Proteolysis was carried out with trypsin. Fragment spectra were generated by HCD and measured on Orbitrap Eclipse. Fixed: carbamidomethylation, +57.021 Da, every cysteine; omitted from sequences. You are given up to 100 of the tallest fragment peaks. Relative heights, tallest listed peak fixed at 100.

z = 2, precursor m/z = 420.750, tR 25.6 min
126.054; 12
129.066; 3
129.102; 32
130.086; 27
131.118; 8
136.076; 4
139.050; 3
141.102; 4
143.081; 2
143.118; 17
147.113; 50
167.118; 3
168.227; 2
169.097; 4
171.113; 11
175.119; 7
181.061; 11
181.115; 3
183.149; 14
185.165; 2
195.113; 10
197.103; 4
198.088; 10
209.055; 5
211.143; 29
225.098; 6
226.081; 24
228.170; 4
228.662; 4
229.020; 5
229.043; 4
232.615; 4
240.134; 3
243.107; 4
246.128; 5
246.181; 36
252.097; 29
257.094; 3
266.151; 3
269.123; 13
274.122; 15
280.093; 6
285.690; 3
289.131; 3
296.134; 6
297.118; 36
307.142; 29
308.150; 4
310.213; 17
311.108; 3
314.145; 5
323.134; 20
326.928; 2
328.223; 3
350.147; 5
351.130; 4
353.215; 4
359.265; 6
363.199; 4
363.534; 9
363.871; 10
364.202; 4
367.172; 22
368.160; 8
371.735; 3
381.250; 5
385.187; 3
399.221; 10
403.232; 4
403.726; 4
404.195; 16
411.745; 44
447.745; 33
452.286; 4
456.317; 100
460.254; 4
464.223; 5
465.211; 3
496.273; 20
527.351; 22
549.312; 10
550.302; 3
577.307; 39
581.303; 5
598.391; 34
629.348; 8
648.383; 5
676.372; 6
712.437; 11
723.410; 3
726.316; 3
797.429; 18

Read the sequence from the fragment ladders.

A precursor at m/z 420.750 with charge 2+ means a neutral mass of 839.485 Da.

Reading from the C-terminal end, the y series starts at water plus a proton (19.018):
y1 147.113: +128.095 = K
y2 246.181: +99.068 = V
y3 359.265: +113.084 = L/I
y4 456.317: +97.052 = P
y5 527.351: +71.034 = A
y6 598.391: +71.040 = A
y7 712.437: +114.046 = N
MH+ exceeds the last y ion by 128.06, corresponding to Q

b fragments, read from the N-terminus, starting with one proton (1.007):
b2 243.107: +242.100 = possibly N + Q (order not shown)
b3 314.145: +71.038 = A

The spectrum matches QNAAPLVK, whose calculated mass is 839.487 Da. These steps cannot tell L from I.

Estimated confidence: very high, 99%
Peak annotations: y(1)-H2O 129.102, y(1)-NH3 130.086, int(AP-CO) 141.102, int(AA) 143.081, y(1) 147.113, int(AP) 169.097, int(PL-CO) 183.149, int(PL) 211.143, b(2)-H2O 225.098, b(2)-NH3 226.081, y(2)-H2O 228.170, y(4)++ 228.662, int(AAP) 240.134, b(2) 243.107, y(2) 246.181, b(3)-H2O 296.134, b(3)-NH3 297.118, int(PLV) 310.213, b(3) 314.145, int(AAPL) 353.215, y(3) 359.265, b(4)-H2O 367.172, b(4)-NH3 368.160, int(APLV) 381.250, prec-H2O++ 411.745, y(4) 456.317, b(5)-H2O 464.223, b(5)-NH3 465.211, y(5) 527.351, b(6)-H2O 577.307, y(6) 598.391, b(7)-H2O 676.372, y(7) 712.437